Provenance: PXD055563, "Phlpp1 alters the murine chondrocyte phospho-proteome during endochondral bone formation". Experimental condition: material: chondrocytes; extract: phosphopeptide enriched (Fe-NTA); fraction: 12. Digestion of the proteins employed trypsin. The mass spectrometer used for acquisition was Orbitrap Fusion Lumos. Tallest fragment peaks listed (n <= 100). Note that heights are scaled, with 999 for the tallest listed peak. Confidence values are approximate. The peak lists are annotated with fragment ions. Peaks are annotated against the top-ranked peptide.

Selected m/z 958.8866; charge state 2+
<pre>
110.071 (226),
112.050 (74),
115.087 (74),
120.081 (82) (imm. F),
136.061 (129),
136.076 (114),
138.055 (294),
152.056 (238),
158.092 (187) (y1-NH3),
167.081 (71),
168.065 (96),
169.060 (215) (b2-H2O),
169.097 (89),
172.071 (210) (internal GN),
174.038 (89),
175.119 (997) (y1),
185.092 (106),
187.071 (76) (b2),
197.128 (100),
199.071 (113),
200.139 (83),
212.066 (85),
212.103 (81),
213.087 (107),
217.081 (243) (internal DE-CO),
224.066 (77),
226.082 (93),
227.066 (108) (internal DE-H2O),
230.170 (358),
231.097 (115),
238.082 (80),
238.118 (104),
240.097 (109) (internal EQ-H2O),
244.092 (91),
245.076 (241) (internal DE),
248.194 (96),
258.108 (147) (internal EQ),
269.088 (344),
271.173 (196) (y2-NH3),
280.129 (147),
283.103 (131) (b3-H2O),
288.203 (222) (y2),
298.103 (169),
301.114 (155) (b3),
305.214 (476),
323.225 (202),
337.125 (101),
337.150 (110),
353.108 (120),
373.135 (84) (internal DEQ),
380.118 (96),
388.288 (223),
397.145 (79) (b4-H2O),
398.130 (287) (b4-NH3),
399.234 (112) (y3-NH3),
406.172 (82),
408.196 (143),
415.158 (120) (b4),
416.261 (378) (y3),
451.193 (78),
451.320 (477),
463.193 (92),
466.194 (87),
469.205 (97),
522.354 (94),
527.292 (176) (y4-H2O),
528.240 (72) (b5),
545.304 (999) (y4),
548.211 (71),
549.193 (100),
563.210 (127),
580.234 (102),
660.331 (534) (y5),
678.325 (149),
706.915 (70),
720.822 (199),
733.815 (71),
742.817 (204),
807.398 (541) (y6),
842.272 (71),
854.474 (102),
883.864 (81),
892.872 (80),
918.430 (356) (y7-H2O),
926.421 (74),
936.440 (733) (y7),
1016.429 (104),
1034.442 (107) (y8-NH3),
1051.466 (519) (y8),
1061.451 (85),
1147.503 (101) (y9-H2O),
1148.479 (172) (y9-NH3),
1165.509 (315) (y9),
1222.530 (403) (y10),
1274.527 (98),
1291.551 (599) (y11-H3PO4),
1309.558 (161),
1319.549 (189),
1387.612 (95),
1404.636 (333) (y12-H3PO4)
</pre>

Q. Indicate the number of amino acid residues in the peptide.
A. Length: 16 residues.

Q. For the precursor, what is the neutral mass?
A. Using (m/z − 1.00728) × 2, the mass is 1915.759 Da.

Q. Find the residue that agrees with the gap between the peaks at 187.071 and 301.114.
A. That is a gap of 114.043, so it matches asparagine (N) (residue mass 114.043).

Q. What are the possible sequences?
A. [+42.0106]-SGNNLS[+79.9663]GNDEFDEQLR, confident